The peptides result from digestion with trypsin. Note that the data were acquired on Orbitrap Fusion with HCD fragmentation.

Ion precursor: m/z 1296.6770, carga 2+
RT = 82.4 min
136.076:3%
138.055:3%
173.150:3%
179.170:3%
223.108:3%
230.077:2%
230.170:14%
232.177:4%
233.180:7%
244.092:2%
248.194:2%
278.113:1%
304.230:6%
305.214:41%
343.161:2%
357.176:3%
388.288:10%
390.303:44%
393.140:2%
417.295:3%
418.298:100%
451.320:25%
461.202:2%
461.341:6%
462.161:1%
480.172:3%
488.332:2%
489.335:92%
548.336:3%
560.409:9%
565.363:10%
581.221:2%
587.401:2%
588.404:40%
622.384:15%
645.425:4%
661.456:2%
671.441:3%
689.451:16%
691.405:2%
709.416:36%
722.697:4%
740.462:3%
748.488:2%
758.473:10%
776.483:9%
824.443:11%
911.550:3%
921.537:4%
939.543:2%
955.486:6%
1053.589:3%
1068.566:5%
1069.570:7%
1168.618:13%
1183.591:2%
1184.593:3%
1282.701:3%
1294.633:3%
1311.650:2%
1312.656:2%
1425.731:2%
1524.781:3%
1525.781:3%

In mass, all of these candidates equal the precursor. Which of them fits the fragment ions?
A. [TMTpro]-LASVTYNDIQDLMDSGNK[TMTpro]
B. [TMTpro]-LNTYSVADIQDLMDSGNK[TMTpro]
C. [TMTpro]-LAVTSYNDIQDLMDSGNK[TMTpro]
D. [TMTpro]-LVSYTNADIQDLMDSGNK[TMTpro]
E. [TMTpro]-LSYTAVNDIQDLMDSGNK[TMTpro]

Best fit: C

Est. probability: 99%
Peak identities: 136.076 -> imm(Y) | 230.077 -> int. ND | 244.092 -> int. QD | 278.113 -> int. YN | 305.214 -> intact tag | 343.161 -> int. NDI | 357.176 -> int. DIQ | 390.303 -> a1 | 393.140 -> int. YND | 418.298 -> b1 | 451.320 -> y1 | 461.341 -> a2 | 480.172 -> int. SYND | 489.335 -> b2 | 548.336 -> y2-NH3 | 560.409 -> a3 | 565.363 -> y2 | 588.404 -> b3 | 622.384 -> y3 | 661.456 -> a4 | 671.441 -> b4-H2O | 689.451 -> b4 | 691.405 -> y4-H2O | 709.416 -> y4 | 748.488 -> a5 | 758.473 -> b5-H2O | 776.483 -> b5 | 824.443 -> y5 | 911.550 -> a6 | 921.537 -> b6-H2O | 939.543 -> b6 | 955.486 -> y6 | 1053.589 -> b7 | 1068.566 -> y7 | 1069.570 -> y7 M+1 | 1168.618 -> b8 | 1183.591 -> y8 | 1294.633 -> y9-NH3 | 1311.650 -> y9 | 1312.656 -> y9 M+1 | 1524.781 -> b11 | 1525.781 -> b11 M+1